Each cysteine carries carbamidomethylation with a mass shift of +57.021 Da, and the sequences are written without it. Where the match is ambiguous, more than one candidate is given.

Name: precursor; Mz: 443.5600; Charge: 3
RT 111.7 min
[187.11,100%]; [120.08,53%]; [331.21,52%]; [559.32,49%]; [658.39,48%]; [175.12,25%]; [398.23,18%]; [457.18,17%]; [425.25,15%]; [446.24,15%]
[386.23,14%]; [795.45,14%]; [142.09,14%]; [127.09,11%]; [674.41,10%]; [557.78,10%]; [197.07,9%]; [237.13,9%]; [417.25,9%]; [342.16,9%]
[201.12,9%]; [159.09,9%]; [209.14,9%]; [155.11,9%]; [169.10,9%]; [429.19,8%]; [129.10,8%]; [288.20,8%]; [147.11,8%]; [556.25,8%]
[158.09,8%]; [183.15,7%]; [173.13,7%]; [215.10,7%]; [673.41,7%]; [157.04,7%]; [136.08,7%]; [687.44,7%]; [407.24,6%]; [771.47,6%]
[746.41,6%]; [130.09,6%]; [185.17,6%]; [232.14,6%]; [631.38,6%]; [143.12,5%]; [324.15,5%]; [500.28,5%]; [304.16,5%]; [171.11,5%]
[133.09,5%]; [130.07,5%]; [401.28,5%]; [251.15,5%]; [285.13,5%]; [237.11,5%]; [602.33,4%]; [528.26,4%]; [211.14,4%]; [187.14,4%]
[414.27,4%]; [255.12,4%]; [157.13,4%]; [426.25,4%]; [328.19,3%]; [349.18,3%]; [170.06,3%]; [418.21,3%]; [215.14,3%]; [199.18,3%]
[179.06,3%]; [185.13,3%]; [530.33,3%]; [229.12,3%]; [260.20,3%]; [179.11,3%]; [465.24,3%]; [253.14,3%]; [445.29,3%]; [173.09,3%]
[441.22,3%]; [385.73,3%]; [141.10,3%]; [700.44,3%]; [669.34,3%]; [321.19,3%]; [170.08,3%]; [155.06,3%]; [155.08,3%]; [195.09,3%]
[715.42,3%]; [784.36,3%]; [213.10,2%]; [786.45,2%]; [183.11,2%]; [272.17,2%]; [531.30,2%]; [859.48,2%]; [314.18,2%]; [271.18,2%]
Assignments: 175.12 y1+ +R, 232.14 y2+ +G, 331.21 y3+ +V, 446.24 y4+ +N(+0.98), 559.32 y5+ +I, 658.39 y6+ +V, 795.45 y7+ +H, 398.23 y7++, 500.28 y9++ +GF, 557.78 y10++ +D, 215.10 b2+ +DV, 158.09 y1-NH3+, 314.18 y3-NH3+, 321.19 y6-NH3++, 187.11 a2+, 201.12 internal IN(+0.98)-CO, 209.14 internal HV-CO, 229.12 internal IN(+0.98), 237.13 internal HV, 285.13 internal FH, 328.19 internal VIN(+0.98), 342.16 internal GFH, 441.22 internal GFHV, 457.18 internal DGFH, 465.24 internal HVIN(+0.98), 120.08 imm. F
Putative peptide: DVDGFHVIN(+0.98)VGR [0.90]
Modified residues: deamidation on N9; Chemical formula: C58H89N17O19; Monoisotopic mass: 1327.6521 Da; Cleavages seen: 9 of 11; Neutral mass: 1327.658 Da

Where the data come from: This sample is of Homo sapiens origin. The sample: run type: fraction series; strain: HEK293; material: cells; dose: 250 µg peptide; fraction: 04. Digested with trypsin. The fragments were produced by HCD.